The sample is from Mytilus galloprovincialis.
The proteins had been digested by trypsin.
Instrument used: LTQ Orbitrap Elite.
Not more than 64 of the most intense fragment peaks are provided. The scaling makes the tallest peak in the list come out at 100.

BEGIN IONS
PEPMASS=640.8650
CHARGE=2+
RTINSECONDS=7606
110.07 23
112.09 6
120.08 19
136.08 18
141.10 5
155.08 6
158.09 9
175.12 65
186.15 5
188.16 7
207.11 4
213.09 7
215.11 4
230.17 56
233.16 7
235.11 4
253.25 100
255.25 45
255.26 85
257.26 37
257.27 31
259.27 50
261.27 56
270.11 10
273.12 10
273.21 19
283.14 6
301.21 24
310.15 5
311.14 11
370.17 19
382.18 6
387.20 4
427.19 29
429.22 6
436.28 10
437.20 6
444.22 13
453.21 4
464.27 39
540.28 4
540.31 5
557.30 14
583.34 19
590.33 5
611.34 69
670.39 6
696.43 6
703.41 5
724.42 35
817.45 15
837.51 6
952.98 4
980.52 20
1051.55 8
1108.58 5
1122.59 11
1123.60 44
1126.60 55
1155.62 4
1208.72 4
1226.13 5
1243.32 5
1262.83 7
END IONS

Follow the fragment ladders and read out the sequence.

The precursor ion at m/z 640.8650 carries charge 2+, so its neutral mass is 1279.715 Da.

Take water plus a proton (19.018) as the start and read the y series from the C-terminus:
y1 175.12: +156.10 = R
y3 387.20: +212.08 = a gap that may be D + P (this step gives no order)
y4 444.22: +57.02 = G
y5 557.30: +113.08 = L/I
y6 670.39: +113.09 = L/I
y7 817.45: +147.06 = F
y8 980.52: +163.07 = Y
Step from the last y ion to MH+: 300.20 = A with the terminal +229.16

In the b series, reading runs from the N-terminus and begins at a proton (1.007):
b1 301.21: +300.20 = A with the terminal +229.16
b2 464.27: +163.06 = Y
b3 611.34: +147.07 = F
b4 724.42: +113.08 = L/I
b5 837.51: +113.09 = L/I

The steps fix [+229.1629]-AYFLLG<gap 212.08>R, where a mass stands for residues that they leave open. Mass does not tell L from I, so L stands for either.

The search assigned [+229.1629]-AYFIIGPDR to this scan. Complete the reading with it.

PD weighs 212.080, for the gap of 212.08.
The peptide's calculated mass is 1279.713 Da.

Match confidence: very high
Fragment assignments:
b3: 611.34
y1: 175.12
intact tag: 230.17
b2: 464.27
b4: 724.42
y4-17: 427.19
b1: 301.21
y8: 980.52
y3-17: 370.17
immonium F: 120.08
a3: 583.34
a1: 273.21
immonium Y: 136.08
y7: 817.45
y5: 557.30
y4: 444.22
int. GPD: 270.11
y2-17: 273.12
a2: 436.28
y1-17: 158.09
a4: 696.43
y6: 670.39
b5: 837.51
immonium R-17: 112.09
y3: 387.20
y5-17: 540.28